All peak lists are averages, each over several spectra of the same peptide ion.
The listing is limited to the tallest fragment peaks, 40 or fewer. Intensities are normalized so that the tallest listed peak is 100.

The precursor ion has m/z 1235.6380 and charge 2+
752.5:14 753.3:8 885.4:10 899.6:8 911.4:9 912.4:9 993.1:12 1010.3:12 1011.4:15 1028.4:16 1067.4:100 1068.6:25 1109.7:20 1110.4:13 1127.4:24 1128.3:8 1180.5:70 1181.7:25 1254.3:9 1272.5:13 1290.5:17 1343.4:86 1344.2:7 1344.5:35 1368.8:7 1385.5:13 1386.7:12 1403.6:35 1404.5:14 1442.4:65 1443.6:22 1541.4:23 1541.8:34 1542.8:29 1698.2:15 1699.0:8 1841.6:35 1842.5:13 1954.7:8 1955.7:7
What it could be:
1. C[+57.0215]QNLIGSGVVVYLPAFFSELEK, probability 90%
Monoisotopic mass: 2469.2614 Da; Organism: Schizosaccharomyces pombe; Order not fixed by the main ion series: C1-L4, G6-V9, P14-A15, F17-K22
Assigned peaks: 752.5 y6; 899.6 y7 +F; 1067.4 y9 +PA; 1180.5 y10 +L; 1343.4 y11 +Y; 1442.4 y12 +V; 1541.8 y13 +V; 1841.6 y17; 1954.7 y18 +I; 1028.4 b10; 1127.4 b11 +V; 1290.5 b12 +Y; 1403.6 b13 +L; 911.4 b9-H2O; 1010.3 b10-H2O; 1011.4 b10-NH3; 1110.4 b11-NH3; 1272.5 b12-H2O; 1385.5 b13-H2O; 1068.6 y9 iso1; 1128.3 b11 iso1; 1181.7 y10 iso1; 1386.7 b13-H2O iso1; 1404.5 b13 iso1; 1443.6 y12 iso1; 1542.8 y13 iso1; 1842.5 y17 iso1; 1955.7 y18 iso1

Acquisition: Biological source: Schizosaccharomyces pombe. Method used for fragmentation: CID. Low-resolution MS/MS; allow 0.5 m/z on fragment masses.